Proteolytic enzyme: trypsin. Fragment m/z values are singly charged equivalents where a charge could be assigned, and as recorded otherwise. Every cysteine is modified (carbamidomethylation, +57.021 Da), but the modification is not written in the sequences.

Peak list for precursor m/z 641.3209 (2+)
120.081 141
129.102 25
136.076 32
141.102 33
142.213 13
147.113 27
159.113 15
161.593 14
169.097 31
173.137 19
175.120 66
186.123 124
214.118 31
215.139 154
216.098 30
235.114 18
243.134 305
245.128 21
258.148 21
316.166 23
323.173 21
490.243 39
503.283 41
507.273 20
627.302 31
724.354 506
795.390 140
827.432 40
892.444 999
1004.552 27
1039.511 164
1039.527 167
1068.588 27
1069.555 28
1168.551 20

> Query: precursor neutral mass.
Taking the proton mass 1.00728 off the m/z and then multiplying by 2 gives 1280.627 Da.

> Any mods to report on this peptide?
No modification to report.

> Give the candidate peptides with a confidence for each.
1. LEFPAPHWER (confidence 0.99)

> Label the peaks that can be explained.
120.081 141 immonium F
129.102 25 ?
136.076 32 ?
141.102 33 int(PA-CO)
142.213 13 ?
147.113 27 ?
159.113 15 ?
161.593 14 ?
169.097 31 int(PA)
173.137 19 ?
175.120 66 y1
186.123 124 ?
214.118 31 ?
215.139 154 a2
216.098 30 ?
235.114 18 ?
243.134 305 b2
245.128 21 int(FP)
258.148 21 ?
316.166 23 int(FPA)
323.173 21 ?
490.243 39 y3
503.283 41 ?
507.273 20 ?
627.302 31 y4
724.354 506 y5
795.390 140 y6
827.432 40 ?
892.444 999 y7
1004.552 27 ?
1039.511 164 y8
1039.527 167 ?
1068.588 27 ?
1069.555 28 ?
1168.551 20 y9

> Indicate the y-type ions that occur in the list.
y1, y3, y4, y5, y6, y7, y8 and y9.

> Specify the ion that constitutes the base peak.
The peak at m/z 892.444 belongs to y7, i.e. the last 7 residues (PAPHWER), charge 1+.

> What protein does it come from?
non-specific serine/threonine protein kinase (LOC118263114, A0A2H1VJY5, Spodoptera frugiperda), residues 565 to 574 (shared; other genes: 1).

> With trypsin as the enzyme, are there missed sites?
Missed sites: 0.